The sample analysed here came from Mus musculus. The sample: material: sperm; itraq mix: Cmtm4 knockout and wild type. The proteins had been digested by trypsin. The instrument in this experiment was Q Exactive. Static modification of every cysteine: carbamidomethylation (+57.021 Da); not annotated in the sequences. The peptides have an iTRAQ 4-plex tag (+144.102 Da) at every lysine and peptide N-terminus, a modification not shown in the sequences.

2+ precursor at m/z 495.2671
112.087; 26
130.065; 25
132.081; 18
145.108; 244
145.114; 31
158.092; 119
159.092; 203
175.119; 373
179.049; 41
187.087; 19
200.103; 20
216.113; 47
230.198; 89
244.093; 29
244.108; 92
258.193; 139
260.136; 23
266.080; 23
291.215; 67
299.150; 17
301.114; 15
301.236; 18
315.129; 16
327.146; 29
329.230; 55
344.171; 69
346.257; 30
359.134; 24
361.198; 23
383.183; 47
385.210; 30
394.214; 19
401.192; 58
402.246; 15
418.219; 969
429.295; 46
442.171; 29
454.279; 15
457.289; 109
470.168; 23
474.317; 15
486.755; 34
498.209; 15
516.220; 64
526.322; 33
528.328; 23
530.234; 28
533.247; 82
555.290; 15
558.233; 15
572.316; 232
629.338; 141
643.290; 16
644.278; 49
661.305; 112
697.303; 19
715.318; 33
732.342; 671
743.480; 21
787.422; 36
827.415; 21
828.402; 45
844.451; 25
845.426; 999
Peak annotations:
| m/z | ion |
|---|---|
| 112.087 | Imm-R-17 |
| 145.108 | cleaved tag |
| 158.092 | y(1)-17 |
| 159.092 | Imm-W |
| 175.119 | y(1) |
| 200.103 | internal AQ |
| 216.113 | internal GW-28 |
| 230.198 | a(1) |
| 244.093 | internal QD |
| 244.108 | internal GW |
| 258.193 | b(1) |
| 301.114 | internal QDG |
| 301.236 | a(2) |
| 315.129 | internal AQD |
| 329.230 | b(2) |
| 344.171 | y(2)-17 |
| 359.134 | internal DGW |
| 361.198 | y(2) |
| 401.192 | y(3)-17 |
| 418.219 | y(3) |
| 429.295 | a(3) |
| 457.289 | b(3) |
| 486.755 | precursor-17^2 |
| 516.220 | y(4)-17 |
| 533.247 | y(4) |
| 555.290 | b(4)-17 |
| 572.316 | b(4) |
| 629.338 | b(5) |
| 643.290 | y(5)-18 |
| 644.278 | y(5)-17 |
| 661.305 | y(5) |
| 715.318 | y(6)-17 |
| 732.342 | y(6) |
Likeliest peptide: LAQDGWR, very strong
Calculated monoisotopic mass: 988.5212 Da
Error: -1.6 ppm
Share of listed intensity explained: 70%
Bonds covered: 6 of 6
Species: Mus musculus
Precursor neutral mass: 988.520 Da